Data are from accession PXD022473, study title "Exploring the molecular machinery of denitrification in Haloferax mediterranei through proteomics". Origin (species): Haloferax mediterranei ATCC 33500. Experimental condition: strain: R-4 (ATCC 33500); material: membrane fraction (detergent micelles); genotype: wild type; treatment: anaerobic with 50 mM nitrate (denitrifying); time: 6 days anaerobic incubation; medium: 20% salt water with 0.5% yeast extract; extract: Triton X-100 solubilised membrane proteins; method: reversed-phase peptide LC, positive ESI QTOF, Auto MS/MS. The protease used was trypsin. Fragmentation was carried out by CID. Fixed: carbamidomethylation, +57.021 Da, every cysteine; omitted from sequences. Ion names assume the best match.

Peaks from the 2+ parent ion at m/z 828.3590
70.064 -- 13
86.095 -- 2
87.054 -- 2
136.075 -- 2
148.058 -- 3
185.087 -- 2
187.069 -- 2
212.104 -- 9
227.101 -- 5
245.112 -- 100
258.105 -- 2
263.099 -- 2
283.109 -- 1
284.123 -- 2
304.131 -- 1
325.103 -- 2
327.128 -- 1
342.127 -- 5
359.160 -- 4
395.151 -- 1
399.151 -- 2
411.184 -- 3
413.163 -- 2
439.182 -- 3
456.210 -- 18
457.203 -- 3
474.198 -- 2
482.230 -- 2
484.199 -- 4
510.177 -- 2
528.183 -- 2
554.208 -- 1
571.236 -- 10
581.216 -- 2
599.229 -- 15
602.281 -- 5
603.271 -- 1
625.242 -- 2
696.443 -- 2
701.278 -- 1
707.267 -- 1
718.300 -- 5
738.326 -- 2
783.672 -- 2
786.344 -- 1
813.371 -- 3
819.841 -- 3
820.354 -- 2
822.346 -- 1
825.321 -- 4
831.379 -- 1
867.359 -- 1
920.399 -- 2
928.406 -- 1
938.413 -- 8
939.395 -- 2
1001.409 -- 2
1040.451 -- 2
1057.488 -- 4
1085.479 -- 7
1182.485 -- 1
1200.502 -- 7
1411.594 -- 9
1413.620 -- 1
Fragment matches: y1 at 148.058, y2 at 245.112, y3 at 359.160, y4 at 456.210, y5 at 571.236, y6 at 718.300, y7 at 831.379, y9 at 1057.488, b3 at 258.105, b5 at 484.199, b6 at 599.229, b8 at 825.321, b9 at 938.413, b10 at 1085.479, b11 at 1200.502, b13 at 1411.594, y2-H2O at 227.101, y3-NH3 at 342.127, y4-NH3 at 439.182, y5-NH3 at 554.208, y6-NH3 at 701.278, y7-H2O at 813.371, y9-NH3 at 1040.451, b6-H2O at 581.216, b9-H2O at 920.399, b11-H2O at 1182.485, precursor-NH3 2+ at 819.841, int. EG at 187.069, int. PN at 212.104, int. EGP at 284.123, int. DPN at 327.128, int. GPED at 399.151, int. EGPE at 413.163, int. FDPN at 474.198, int. PEIFD at 602.281, imm P at 70.064, imm L/I at 86.095, imm N at 87.054
First choice: AEGPEDPEIFDPNPE 99%
Modified residues: none | Molecular formula: C72H102N16O29 | Matched intensity: 86% | Cleavages seen: 10 of 14 | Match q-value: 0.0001 | Source protein: Copper-containing nitrite reductase (aniA, I3R6L2) | Position in protein: 345-359 | Taxon: Haloferax mediterranei | Order not shown by the fragments: A1-G3, P4-E5, P7-E8